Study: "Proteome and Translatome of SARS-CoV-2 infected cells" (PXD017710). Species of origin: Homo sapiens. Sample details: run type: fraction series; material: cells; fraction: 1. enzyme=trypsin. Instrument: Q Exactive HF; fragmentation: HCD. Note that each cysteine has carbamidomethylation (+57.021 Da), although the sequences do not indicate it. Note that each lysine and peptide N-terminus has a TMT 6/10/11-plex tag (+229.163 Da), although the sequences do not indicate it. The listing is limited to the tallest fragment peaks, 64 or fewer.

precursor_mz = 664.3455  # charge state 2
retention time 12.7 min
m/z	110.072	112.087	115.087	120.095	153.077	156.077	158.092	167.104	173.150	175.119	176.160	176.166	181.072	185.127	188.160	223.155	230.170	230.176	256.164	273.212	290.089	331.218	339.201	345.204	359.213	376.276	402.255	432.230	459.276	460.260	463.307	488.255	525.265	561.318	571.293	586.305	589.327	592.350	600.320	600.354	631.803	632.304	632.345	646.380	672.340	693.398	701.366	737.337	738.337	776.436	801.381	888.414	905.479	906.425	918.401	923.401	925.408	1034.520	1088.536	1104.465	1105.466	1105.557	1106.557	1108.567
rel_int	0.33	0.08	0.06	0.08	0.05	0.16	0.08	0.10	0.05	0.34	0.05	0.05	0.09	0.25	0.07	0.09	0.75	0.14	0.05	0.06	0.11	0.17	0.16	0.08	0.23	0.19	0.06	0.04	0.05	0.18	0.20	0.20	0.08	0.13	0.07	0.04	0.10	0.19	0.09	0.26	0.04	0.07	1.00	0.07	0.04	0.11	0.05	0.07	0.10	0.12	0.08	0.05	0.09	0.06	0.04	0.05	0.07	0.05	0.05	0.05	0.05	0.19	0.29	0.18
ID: EEM[+15.9949]TESK - 0.99
Chemical formula: C49[13C]8H96N10[15N]2O21S
Calculated monoisotopic mass: 1326.6743 Da
Error: +1.6 ppm
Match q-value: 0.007
Organism: Homo sapiens
Neutral mass: 1326.676 Da
Order taken from the database: none
Explained peaks:
  376.276 y1
  463.307 y2
  592.350 y3
  693.398 y4
  359.213 b1
  488.255 b2
  776.436 y5-CH4SO
  905.479 y6-CH4SO
  571.293 b3-CH4SO
  672.340 b4-CH4SO
  801.381 b5-CH4SO
  888.414 b6-CH4SO
  331.218 a1
  460.260 a2
  632.345 prec-CH4SO 2+
  230.170 whole tag